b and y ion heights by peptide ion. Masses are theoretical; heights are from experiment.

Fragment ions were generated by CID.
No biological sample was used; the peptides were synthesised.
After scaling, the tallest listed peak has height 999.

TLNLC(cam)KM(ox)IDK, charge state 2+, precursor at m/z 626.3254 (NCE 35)
519.260,999 y8(2+)
810.385,380 y6
1037.512,340 y8
1105.538,300 b9
923.469,230 y7
329.182,140 b3
990.511,140 b8
262.140,130 y2
522.259,120 y4
215.139,110 b2
650.354,110 y5
575.802,100 y9(2+)
442.266,70 b4
877.427,70 b7
375.224,60 y3
553.273,60 b9(2+)
602.297,60 b5
730.392,50 b6
462.238,40 y7(2+)
495.759,30 b8(2+)
405.696,20 y6(2+)
439.217,20 b7(2+)

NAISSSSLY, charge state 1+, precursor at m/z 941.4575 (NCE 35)
760.384,999 b8
643.293,252 y6
647.299,198 b7
756.377,154 y7
560.267,77 b6
299.171,66 b3
386.203,55 b4
556.261,55 y5
473.235,44 b5
469.229,11 y4
827.415,11 y8

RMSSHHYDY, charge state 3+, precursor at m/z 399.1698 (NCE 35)
507.714,999 b8(2+)
182.081,210 y1
368.669,140 b6(2+)
450.201,80 b7(2+)
599.272,50 b5
297.108,40 y2
460.171,20 y3

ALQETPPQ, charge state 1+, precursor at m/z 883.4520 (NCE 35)
341.182,999 y3
442.230,80 y4
640.330,60 b6
543.277,40 b5
699.331,30 y6
737.383,10 b7